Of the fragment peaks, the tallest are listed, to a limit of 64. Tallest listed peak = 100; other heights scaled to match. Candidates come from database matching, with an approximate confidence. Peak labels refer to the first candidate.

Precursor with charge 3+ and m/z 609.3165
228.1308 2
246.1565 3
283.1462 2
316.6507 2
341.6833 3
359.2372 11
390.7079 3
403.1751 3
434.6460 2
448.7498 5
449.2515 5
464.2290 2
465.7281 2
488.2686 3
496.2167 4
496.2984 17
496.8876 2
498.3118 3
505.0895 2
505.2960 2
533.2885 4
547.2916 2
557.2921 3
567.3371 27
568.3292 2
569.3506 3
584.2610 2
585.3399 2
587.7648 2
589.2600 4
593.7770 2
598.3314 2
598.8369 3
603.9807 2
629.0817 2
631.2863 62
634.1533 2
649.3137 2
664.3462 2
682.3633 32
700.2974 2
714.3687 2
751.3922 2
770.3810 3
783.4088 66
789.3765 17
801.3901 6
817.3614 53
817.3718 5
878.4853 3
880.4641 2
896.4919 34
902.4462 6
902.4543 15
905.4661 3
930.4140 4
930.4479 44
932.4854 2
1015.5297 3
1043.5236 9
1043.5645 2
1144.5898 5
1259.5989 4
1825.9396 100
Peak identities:
mz,ion
359.2372,y3
496.2984,y4
567.3371,y5
682.3633,y6
341.6833,y6++
783.4088,y7
896.4919,y8
448.7498,y8++
505.2960,y9++
598.3314,y10++
403.1751,b3
631.2863,b5
817.3614,b6
930.4479,b7
465.7281,b7++
1043.5236,b8
1144.5898,b9
1259.5989,b10
664.3462,y6-H2O
878.4853,y8-H2O
902.4543,a7
1825.9396,p
449.2515,y8++ isotope
598.8369,y10++ isotope
Match: MRDIDWLLTDAHALR
Estimated confidence: confident, 99%
Other possibilities: none close
Modifications: none | Formula: C80H128N24O23S | Calculated mass: 1824.9305 Da | Source protein: Acetyltransferase, GNAT family (CCNA_00859, A0A0H3C7Z7) | Protein positions: 1-15 | Protein's organism: Caulobacter vibrioides | Observed mass: 1824.928 Da | Stretches of unproven order: M1-D3, I4-D5, A13-R15

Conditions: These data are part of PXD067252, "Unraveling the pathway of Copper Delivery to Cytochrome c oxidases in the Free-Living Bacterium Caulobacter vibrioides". The sample was obtained from Caulobacter vibrioides NA1000. Sample conditions: strain: NA1000; material: whole cells. The digest was prepared with trypsin. Note that the instrument was timsTOF Pro.